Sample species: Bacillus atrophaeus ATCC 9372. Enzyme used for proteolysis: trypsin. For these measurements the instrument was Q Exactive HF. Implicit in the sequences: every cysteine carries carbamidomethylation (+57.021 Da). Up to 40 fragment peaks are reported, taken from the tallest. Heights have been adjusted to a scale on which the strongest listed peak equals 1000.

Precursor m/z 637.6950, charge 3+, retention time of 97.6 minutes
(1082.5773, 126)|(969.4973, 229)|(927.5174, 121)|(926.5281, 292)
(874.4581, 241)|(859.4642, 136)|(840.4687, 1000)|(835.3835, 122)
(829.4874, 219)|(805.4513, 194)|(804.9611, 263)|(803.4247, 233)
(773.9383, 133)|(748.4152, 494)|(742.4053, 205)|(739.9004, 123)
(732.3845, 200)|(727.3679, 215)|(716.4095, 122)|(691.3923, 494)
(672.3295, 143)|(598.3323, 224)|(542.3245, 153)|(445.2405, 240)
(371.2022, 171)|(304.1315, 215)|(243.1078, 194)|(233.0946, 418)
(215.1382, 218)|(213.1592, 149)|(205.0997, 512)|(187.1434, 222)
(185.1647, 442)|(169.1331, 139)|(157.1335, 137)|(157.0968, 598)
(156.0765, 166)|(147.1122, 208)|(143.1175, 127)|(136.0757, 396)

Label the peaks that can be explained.
156.0765 y1 +H, 243.1078 y2 +S, 371.2022 y3 +K, 598.3323 y5 +NL, 727.3679 y6 +E, 840.4687 y7 +L, 969.4973 y8 +E, 1082.5773 y9 +I, 213.1592 b2 +VL, 716.4095 b6, 829.4874 b7 +L, 185.1647 a2

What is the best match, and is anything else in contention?
VLNNKFLIELENLKSH, probability 99%

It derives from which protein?
Global transcriptional regulator CodY (codY, A0ABM5LW92), residues 244 to 259.

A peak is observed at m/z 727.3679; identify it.
The peak at m/z 727.3679 belongs to y6, i.e. the last 6 residues (ENLKSH), charge 1+.